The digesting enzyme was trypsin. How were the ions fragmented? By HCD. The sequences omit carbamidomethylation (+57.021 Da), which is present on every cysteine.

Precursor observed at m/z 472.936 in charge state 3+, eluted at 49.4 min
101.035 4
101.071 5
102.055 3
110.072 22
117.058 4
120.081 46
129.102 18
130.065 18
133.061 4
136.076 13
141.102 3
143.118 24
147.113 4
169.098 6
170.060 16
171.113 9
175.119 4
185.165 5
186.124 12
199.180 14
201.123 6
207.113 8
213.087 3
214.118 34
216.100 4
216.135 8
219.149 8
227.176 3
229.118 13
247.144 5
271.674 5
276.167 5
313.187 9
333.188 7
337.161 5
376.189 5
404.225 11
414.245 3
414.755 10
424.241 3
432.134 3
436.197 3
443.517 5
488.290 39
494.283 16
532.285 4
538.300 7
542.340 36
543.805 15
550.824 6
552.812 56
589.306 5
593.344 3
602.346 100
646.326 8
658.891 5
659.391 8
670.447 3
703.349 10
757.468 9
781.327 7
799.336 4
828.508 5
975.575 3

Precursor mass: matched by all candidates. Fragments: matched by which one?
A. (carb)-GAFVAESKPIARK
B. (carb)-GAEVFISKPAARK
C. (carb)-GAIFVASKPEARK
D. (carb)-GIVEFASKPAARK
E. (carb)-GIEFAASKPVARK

D. Matched b and y ion counts: 3 for A, 7 for B, 3 for C, 15 for D and 5 for E.

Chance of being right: 99%
Peak annotations:
b1	101.035
imm(E)	102.055
imm(F)	120.081
y1-H2O	129.102
int. PA-CO	141.102
y1	147.113
int. PA	169.098
a2	186.124
int. VE-CO	201.123
b2	214.118
int. SK	216.135
int. VE	229.118
y5^2	271.674
b3	313.187
int. VEF	376.189
y8^2	414.755
y9^2	488.290
y5	542.340
y10-H2O^2	543.805
y10^2	552.812
b5	589.306
y11-H2O^2	593.344
y11^2	602.346
y12^2	658.891
y12^2+i	659.391
y7	757.468
y8	828.508
y9	975.575